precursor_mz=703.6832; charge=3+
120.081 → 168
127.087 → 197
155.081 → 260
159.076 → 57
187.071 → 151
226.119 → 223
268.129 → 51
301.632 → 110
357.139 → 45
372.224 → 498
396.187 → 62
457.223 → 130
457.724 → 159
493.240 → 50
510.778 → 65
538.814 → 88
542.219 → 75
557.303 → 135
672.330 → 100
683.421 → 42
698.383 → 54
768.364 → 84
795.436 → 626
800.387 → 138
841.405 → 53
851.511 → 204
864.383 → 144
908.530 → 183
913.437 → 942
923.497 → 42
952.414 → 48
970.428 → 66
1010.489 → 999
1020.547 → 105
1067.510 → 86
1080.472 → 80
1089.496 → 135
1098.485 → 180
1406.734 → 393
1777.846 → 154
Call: GEGGP[+15.9949]AGPPGAPGAPGAPGP[+15.9949]VGPAGK [15%]; else GEGGPAGPP[+15.9949]GAPGAPGAPGP[+15.9949]VGPAGK [10%]; else GEGGP[+15.9949]AGPPGAPGAPGAP[+15.9949]GPVGPAGK [10%]; else GEGGPAGPP[+15.9949]GAPGAPGAP[+15.9949]GPVGPAGK [5%]
Same sequence; the site is what is uncertain.
Identified fragments, assuming the first: 159.076 a2, 187.071 b2, 226.119 internal-AGP, 268.129 internal-PGP[+15.9949], 357.139 internal-EGGP[+15.9949], 372.224 y4, 493.240 internal-P[+15.9949]AGPPG, 510.778 y12^2, 542.219 b7, 698.383 y8, 795.436 y9, 864.383 b11, 923.497 y11, 1020.547 y12, 1089.496 b14

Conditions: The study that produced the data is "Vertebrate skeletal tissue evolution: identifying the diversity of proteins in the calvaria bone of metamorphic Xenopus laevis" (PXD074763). Organism of origin: Xenopus laevis. The sample: material: calvaria bone (frontoparietal); time: stage NF60 (metamorphic tadpole). The peptides come from proteins digested with trypsin. The instrument was Q Exactive HF-X. The peak lists were processed by MaxQuant, which moves fragments of known charge to their 1+ m/z.